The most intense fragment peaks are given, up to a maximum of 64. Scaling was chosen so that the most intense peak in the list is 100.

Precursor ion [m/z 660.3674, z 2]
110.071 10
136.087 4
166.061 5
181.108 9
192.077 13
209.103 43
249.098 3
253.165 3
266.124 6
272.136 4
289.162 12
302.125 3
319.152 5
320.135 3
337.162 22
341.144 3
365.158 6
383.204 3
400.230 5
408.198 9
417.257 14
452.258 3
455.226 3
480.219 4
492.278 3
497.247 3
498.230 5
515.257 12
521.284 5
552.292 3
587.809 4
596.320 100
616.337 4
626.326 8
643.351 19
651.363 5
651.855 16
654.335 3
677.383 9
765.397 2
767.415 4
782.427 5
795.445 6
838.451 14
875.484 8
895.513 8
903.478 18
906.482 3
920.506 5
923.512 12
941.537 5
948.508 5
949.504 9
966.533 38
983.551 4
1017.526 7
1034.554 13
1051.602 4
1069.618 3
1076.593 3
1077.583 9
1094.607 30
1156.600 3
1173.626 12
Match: AHQALRPENRK
Assignment confidence: 99%
Runners-up: -
Modified residues: none
Formula: C55H94N22O16
Error: -1.2 ppm
Matched intensity: 47%
Neutral mass: 1318.720 Da
Residues whose order the peaks leave open: A1-H2, P7-E8
Marked peaks: 209.103 b2, 1094.607 y9-17, 337.162 b3, 643.351 y5, 903.478 b8, 651.855 p-17^2, 417.257 y3, 1173.626 b10, 110.071 immonium H, 181.108 a2, 408.198 b4, 677.383 b6, 875.484 a8, 895.513 y7-17, 626.326 y5-17, 1017.526 b9, 266.124 HQ internal, 651.363 p-18^2, 521.284 b5, 782.427 y6-17, 400.230 y6^2, 319.152 b3-18, 616.337 y10-17^2, 497.247 RPEN internal, 1156.600 b10-17, 341.144 PEN internal, 320.135 b3-17, 383.204 RPE internal

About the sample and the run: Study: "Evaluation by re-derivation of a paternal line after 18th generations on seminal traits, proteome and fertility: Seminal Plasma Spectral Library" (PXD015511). Sample species: Oryctolagus cuniculus. The sample: strain: paternal line R; material: seminal plasma; extract: 1D SDS-PAGE gel slices, in-gel trypsin digest. Enzymatic digestion was performed using trypsin. Tandem mass spectra were obtained on TripleTOF 5600.